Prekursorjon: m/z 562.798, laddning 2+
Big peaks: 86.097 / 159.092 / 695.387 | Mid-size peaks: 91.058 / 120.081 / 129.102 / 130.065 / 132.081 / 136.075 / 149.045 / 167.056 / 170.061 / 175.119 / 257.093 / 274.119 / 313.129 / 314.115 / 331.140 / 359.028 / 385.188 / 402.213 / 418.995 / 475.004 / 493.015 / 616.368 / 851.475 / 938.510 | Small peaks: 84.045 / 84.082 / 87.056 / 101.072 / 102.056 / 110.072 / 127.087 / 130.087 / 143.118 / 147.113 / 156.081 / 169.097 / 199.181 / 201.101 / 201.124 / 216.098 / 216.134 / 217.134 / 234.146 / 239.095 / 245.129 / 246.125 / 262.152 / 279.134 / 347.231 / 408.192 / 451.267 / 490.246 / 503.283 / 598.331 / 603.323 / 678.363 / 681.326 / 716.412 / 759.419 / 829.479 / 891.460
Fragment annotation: {"y1": 175.119, "y3": 451.267, "y4": 598.331, "y5": 695.387, "y7": 851.475, "y8": 938.510, "b2": 274.119, "b3": 331.140, "y5-NH3": 678.363, "b3-H2O": 313.129, "a2": 246.125, "internal PF-CO": 217.134, "internal PF": 245.129, "internal PFY": 408.192, "L/I immonium": 86.097, "F immonium": 120.081, "Y immonium": 136.075, "W immonium": 159.092}
Likeliest peptide: WSGVPFYLR (99%)
PTMs: none
Calculated mass: 1123.5815 Da
Share of listed intensity explained: 58%
Bonds covered: 7 of 8
Protein: Glucose-6-phosphate 1-dehydrogenase (zwf, O68282)
Residues: 326-334
Measured neutral mass: 1123.581 Da
Residues the ladder does not order: Y7-L8

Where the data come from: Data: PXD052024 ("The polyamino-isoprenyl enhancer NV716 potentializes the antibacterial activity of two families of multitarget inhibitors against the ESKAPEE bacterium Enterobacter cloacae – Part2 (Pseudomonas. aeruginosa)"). Sample: Pseudomonas aeruginosa BWHPSA046. Recorded for this sample: strain: PAO1; material: total cell lysate; extract: streptavidin enrichment of desthiobiotin-clicked proteins. Enzyme: trypsin. Instrument used: Q Exactive Plus. Processing: isotope clusters collapsed and converted to charge 1; other peaks left as measured.